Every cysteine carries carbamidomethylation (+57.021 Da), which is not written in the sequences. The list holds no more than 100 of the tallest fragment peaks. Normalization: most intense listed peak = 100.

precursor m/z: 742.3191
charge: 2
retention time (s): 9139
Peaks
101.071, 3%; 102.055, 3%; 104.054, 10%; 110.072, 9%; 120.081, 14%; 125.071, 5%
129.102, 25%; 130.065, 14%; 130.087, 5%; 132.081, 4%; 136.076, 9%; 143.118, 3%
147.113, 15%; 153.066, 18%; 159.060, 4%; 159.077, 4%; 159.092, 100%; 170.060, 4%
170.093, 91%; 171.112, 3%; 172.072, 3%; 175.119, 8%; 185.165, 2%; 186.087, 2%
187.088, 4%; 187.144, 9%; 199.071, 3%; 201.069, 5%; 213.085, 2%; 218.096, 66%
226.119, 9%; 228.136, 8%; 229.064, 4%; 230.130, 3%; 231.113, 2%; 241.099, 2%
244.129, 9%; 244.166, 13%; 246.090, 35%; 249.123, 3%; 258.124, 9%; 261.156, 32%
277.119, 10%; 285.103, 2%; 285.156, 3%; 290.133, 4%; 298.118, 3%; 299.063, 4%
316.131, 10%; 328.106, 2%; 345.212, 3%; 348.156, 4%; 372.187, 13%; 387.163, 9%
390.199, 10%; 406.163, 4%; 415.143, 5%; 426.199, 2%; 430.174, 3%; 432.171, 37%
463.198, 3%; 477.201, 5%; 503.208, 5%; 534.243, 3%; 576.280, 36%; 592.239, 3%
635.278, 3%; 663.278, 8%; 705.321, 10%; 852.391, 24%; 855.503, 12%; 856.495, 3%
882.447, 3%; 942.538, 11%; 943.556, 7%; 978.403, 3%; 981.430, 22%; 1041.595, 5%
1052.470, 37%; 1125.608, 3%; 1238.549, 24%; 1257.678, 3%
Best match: NMWAEFEWENK (high)
PTMs: none | Molecular formula: C68H90N16O20S | Error: -0.1 ppm | Bond coverage: 9 of 10 | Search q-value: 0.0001 | Neutral mass: 1482.624 Da | Residues the ladder does not order: N1-M2
Annotated peaks: 147.11 is y(1), 261.16 is y(2), 390.20 is y(3), 576.28 is y(4), 705.32 is y(5), 852.39 is y(6), 981.43 is y(7), 1052.47 is y(8), 1238.55 is y(9), 246.09 is b(2), 432.17 is b(3), 503.21 is b(4), 129.10 is y(1)-18, 130.09 is y(1)-17, 244.13 is y(2)-17, 372.19 is y(3)-18, 229.06 is b(2)-17, 415.14 is b(3)-17, 218.10 is a(2), 230.13 is int. WA-28, 249.12 is int. EF-28, 258.12 is int. WA, 277.12 is int. EF, 298.12 is int. EW-18, 316.13 is int. EW, 348.16 is int. AEF, 406.16 is int. EFE, 430.17 is int. WEN, 463.20 is int. FEW, 477.20 is int. AEFE, 592.24 is int. EFEW, 102.06 is E immonium, 104.05 is M immonium, 120.08 is F immonium, 159.09 is W immonium

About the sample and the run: Cleaved with trypsin. MS used: Q Exactive.